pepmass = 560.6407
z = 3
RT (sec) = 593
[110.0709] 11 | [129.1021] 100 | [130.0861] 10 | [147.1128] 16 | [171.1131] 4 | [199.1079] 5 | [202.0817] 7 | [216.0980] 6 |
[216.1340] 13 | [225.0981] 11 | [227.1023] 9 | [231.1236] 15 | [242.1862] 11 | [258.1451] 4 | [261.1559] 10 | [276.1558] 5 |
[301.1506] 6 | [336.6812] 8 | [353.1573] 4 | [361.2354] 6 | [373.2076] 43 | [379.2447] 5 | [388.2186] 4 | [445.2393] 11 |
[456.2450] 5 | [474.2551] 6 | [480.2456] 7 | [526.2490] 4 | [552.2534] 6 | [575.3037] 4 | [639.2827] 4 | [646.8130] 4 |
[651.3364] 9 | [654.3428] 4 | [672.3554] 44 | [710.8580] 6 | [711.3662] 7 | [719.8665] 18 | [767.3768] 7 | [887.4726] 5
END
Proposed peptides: {"LKHSQAQSKPTTPEK": "99%"}
Theoretical neutral mass: 1678.9002 Da; Error: +0.0 ppm; Share of listed intensity explained: 83%; Source protein: Brefeldin A-inhibited guanine nucleotide-exchange protein 2 (ARFGEF2, Q9Y6D5); Position in protein: 233-247; Residues the ladder does not order: L1-K2, S4-K9
What each peak is: 110.0709 [immonium H], 129.1021 [y1-18], 130.0861 [y1-17], 147.1128 [y1], 171.1131 [int. PT-28], 199.1079 [int. PT], 216.0980 [int. SQ], 216.1340 [int. SK], 225.0981 [int. HS], 227.1023 [int. PE], 242.1862 [b2], 258.1451 [y2-18], 276.1558 [y2], 336.6812 [y6^2], 353.1573 [int. HSQ], 361.2354 [b3-18], 373.2076 [y3], 379.2447 [b3], 456.2450 [y4-18], 474.2551 [y4], 480.2456 [y13^3], 526.2490 [int. PTTPE], 575.3037 [y5], 651.3364 [y12^2], 654.3428 [y6-18], 672.3554 [y6], 710.8580 [y13-18^2], 711.3662 [y13-18^2 13C], 719.8665 [y13^2]

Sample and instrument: The sample material stems from Homo sapiens. Sample details: clinical group: histologically normal; time: adult; material: prostate; extract: basic reversed-phase peptide fractionation; method: basic reversed-phase fractionation, LTQ Orbitrap Elite; fraction: 15. The proteins had been digested by trypsin. Which fragmentation method? HCD.